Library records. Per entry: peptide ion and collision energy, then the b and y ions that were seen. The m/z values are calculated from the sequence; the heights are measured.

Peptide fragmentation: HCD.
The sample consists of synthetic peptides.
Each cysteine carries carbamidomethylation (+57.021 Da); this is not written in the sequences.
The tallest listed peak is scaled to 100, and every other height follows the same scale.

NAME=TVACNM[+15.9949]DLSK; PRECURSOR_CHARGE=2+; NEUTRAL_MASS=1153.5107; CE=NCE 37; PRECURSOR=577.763
                      m/z    relative abundance [%]                annotation
                  147.113                      48.2                        y1
                  201.123                     100.0                        b2
                  234.145                      30.5                        y2
                  272.160                       9.5                        b3
                  347.229                      23.0                        y3
                  442.186                      22.2                      y7^2
                  462.256                      16.5                        y4
                  609.291                      13.0                        y5
                  723.334                      33.1                        y6
                  883.365                      15.1                        y7
                  954.402                      74.7                        y8
$$$$

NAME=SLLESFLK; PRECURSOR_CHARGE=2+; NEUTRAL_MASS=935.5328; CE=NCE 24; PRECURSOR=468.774
                      m/z    relative abundance [%]                annotation
                  147.113                       2.5                        y1
                  201.123                      39.2                        b2
                  260.197                       2.2                        y2
                  314.207                       4.4                        b3
                  368.716                       9.3                      y6^2
                  407.265                       1.4                        y3
                  425.258                       2.7                      y7^2
                  443.250                       0.6                        b4
                  494.297                      10.5                        y4
                  623.340                      28.0                        y5
                  677.350                       0.3                        b6
                  736.424                     100.0                        y6
                  790.435                       0.2                        b7
                  849.508                       1.4                        y7
$$$$

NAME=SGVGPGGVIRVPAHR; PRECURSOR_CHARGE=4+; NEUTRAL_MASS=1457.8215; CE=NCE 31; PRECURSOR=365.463
                      m/z    relative abundance [%]                annotation
                  145.061                       5.6                        b2
                  156.593                       0.3                      y2^2
                  175.119                      13.6                        y1
                  240.638                       1.2                      y4^2
                  244.129                       2.4                        b3
                  283.512                       0.1                      y7^3
                  290.172                       0.1                      y5^2
                  301.151                       2.9                        b4
                  312.178                       2.3                        y2
                  316.535                       0.3                      y8^3
                  335.542                       0.5                      y9^3
                  354.549                       0.3                     y10^3
                  368.222                       1.7                      y6^2
                  383.215                       1.7                        y3
                  386.900                      19.5                     y11^3
                  405.907                       0.4                     y12^3
                  424.764                      11.7                      y7^2
                  440.754                       0.1                     b10^2
                  455.225                       0.2                        b6
                  474.299                       4.0                      y8^2
                  480.268                       9.2                        y4
                  490.288                       0.2                     b11^2
                  502.809                      14.6                      y9^2
                  512.246                       0.2                        b7
                  531.320                     100.0                     y10^2
                  579.336                       3.8                        y5
                  579.846                       6.4                     y11^2
                  608.357                      17.9                     y12^2
                  848.521                       0.4                        y7
$$$$

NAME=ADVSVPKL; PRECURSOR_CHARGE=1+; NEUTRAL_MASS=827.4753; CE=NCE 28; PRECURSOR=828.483
                      m/z    relative abundance [%]                annotation
                  260.197                       4.8                        y2
                  286.140                       3.3                        b3
                  357.250                     100.0                        y3
                  373.172                      10.3                        b4
                  456.318                       4.7                        y4
                  543.350                       2.7                        y5
                  642.419                       8.4                        y6
$$$$

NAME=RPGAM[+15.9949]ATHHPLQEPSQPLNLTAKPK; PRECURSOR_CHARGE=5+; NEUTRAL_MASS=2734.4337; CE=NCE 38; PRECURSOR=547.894
                      m/z    relative abundance [%]                annotation
                  147.113                      12.6                        y1
                  191.614                       0.8                      b4^2
                  244.166                     100.0                        y2
                  254.161                       5.7                        b2
                  265.131                       6.0                      b5^2
                  272.676                       4.2                      y5^2
                  300.650                       2.6                      b6^2
                  325.824                       2.0                      b9^3
                  327.875                       1.8                      y9^3
                  329.218                       2.3                      y6^2
                  351.174                       1.7                      b7^2
                  358.175                       1.7                     b10^3
                  372.261                      22.7                        y3
                  382.220                      40.2                        b4
                  386.240                       1.8                      y7^2
                  395.870                       4.2                     b11^3
                  419.703                       9.1                      b8^2
                  438.556                      35.0                     b12^3
                  443.298                      27.4                        y4
                  481.570                      61.6                     b13^3
                  488.233                      92.0                      b9^2
                  491.308                      22.9                      y9^2
                  513.921                      23.5                     b14^3
                  529.255                       4.9                        b5
                  536.759                      19.1                     b10^2
                  542.932                      16.6                     b15^3
                  544.345                      52.0                        y5
                  585.618                       2.1                     b16^3
                  593.301                      58.1                     b11^2
                  598.854                       2.1                     y11^2
                  600.292                       3.3                        b6
                  647.380                       6.8                     y12^2
                  657.330                      52.9                     b12^2
                  657.429                      17.4                        y6
                  701.340                       6.5                        b7
                  721.852                      93.5                     b13^2
                  770.378                       1.3                     b14^2
                  771.472                      45.8                        y7
                  813.894                      10.4                     b15^2
                  838.399                      39.1                        b8
                  877.923                       7.4                     b16^2
                  884.556                       6.6                        y8
                  975.458                      28.5                        b9
                  981.609                      18.4                        y9
                 1185.595                       1.0                       b11
                 1196.700                       1.6                       y11
                 1293.753                       0.9                       y12
$$$$

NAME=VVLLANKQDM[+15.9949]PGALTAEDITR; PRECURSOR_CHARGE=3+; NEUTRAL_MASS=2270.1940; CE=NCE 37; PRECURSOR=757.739
                      m/z    relative abundance [%]                annotation
                  175.119                      36.2                        y1
                  199.144                     100.0                        b2
                  276.167                       8.5                        y2
                  312.228                      33.2                        b3
                  389.251                      47.8                        y3
                  504.278                      21.6                        y4
                  572.304                       6.2                     y11^2
                  633.320                      15.9                        y5
                  704.357                      33.2                        y6
                  805.405                      62.5                        y7
                  831.412                       6.5                     y15^2
                  918.489                      39.5                        y8
                  989.526                      14.9                        y9
                 1046.548                      21.5                       y10
                 1143.600                      64.8                       y11
$$$$

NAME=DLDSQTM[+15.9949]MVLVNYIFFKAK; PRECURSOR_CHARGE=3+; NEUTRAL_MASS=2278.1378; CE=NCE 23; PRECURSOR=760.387
                      m/z    relative abundance [%]                annotation
                  229.118                      32.0                        b2
                  344.145                      19.8                        b3
                  431.177                       5.7                        b4
                  736.920                       4.3                     y12^2
                  810.438                       6.3                     y13^2
                  860.962                      30.2                     y14^2
                  924.991                      16.1                     y15^2
                  968.507                      40.7                     y16^2
                 1026.021                     100.0                     y17^2
                 1030.572                       5.0                        y8
$$$$

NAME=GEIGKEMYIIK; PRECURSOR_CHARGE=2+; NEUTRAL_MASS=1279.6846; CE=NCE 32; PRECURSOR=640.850
                      m/z    relative abundance [%]                annotation
                  147.113                      79.5                        y1
                  187.071                      51.5                        b2
                  260.197                      62.5                        y2
                  300.155                       9.3                        b3
                  357.177                       4.4                        b4
                  373.281                      10.0                        y3
                  454.713                       4.5                      b8^2
                  462.765                      13.1                      y7^2
                  485.272                       8.1                        b5
                  491.276                      38.1                      y8^2
                  536.344                      12.1                        y4
                  547.818                      75.0                      y9^2
                  612.339                       6.0                     y10^2
                  614.314                      12.0                        b6
                  667.385                      18.6                        y5
                  745.355                      29.0                        b7
                  796.427                      54.7                        y6
                  908.418                      55.3                        b8
                  924.522                      20.6                        y7
                  981.544                     100.0                        y8
                 1021.502                      57.6                        b9
                 1094.628                      18.9                        y9
                 1134.586                      14.0                       b10
$$$$

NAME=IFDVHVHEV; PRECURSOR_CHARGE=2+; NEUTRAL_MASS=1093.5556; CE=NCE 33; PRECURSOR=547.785
                      m/z    relative abundance [%]                annotation
                  118.086                      69.1                        y1
                  261.160                      34.6                        b2
                  376.187                      36.4                        b3
                  384.188                     100.0                        y3
                  417.709                      27.7                      y7^2
                  483.256                      24.2                        y4
                  491.243                      37.0                      y8^2
                  620.315                      55.7                        y5
                  711.382                      22.3                        b6
                  719.383                      18.2                        y6
                  834.410                      85.4                        y7
                  981.479                      75.5                        y8
$$$$

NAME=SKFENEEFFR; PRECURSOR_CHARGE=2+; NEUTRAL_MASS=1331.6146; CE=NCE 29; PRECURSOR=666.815
                      m/z    relative abundance [%]                annotation
                  175.119                       6.9                        y1
                  216.134                      36.1                        b2
                  322.187                       5.1                        y2
                  363.203                      13.9                        b3
                  469.256                       9.8                        y3
                  492.245                       4.9                        b4
                  559.251                       1.5                      y8^2
                  598.298                      12.7                        y4
                  606.288                       1.6                        b5
                  623.299                      13.6                      y9^2
                  727.341                      10.4                        y5
                  735.331                       1.1                        b6
                  841.384                      28.4                        y6
                  864.373                       1.1                        b7
                  970.427                      41.3                        y7
                 1011.442                       1.0                        b8
                 1117.495                     100.0                        y8
                 1158.510                       0.7                        b9
$$$$

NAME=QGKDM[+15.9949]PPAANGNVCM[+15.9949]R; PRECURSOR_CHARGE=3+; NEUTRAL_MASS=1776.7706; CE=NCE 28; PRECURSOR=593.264
                      m/z    relative abundance [%]                annotation
                  322.154                      10.4                        y2
                  337.152                       8.3                      b6^2
                  385.679                      10.7                      b7^2
                  421.197                     100.0                      b8^2
                  433.684                       9.2                      y7^2
                  456.716                      79.2                      b9^2
                  482.185                      40.1                        y3
                  513.737                      30.7                     b10^2
                  553.247                      34.4                     y10^2
                  581.253                      31.1                        y4
                  599.269                      20.7                     b12^2
                  673.297                      27.2                        b6
                  695.296                      25.7                        y5
                  752.318                      62.8                        y6
                  841.387                      39.6                        b8
                  866.361                      99.0                        y7
                  912.424                      20.8                        b9
                  937.398                      89.3                        y8
                 1008.435                      10.9                        y9
$$$$

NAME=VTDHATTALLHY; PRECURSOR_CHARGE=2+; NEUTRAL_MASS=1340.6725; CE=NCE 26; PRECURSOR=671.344
                      m/z    relative abundance [%]                annotation
                  182.081                       8.8                        y1
                  201.123                       5.7                        b2
                  316.150                       1.4                        b3
                  319.140                      98.2                        y2
                  432.224                      15.8                        y3
                  453.209                      20.3                        b4
                  455.735                       3.1                      b9^2
                  512.277                       2.4                     b10^2
                  513.772                      44.1                      y9^2
                  524.246                      33.1                        b5
                  545.308                       8.1                        y4
                  571.285                      45.0                     y10^2
                  580.807                     100.0                     b11^2
                  616.345                       5.6                        y5
                  621.809                      44.3                     y11^2
                  625.294                       9.7                        b6
                  717.393                      11.5                        y6
                  726.342                       8.4                        b7
                  797.379                      25.6                        b8
                  818.441                      37.5                        y7
                  889.478                      39.9                        y8
                  910.463                      61.5                        b9
                 1023.547                      98.1                       b10
                 1026.537                       6.7                        y9
                 1141.564                      12.3                       y10
$$$$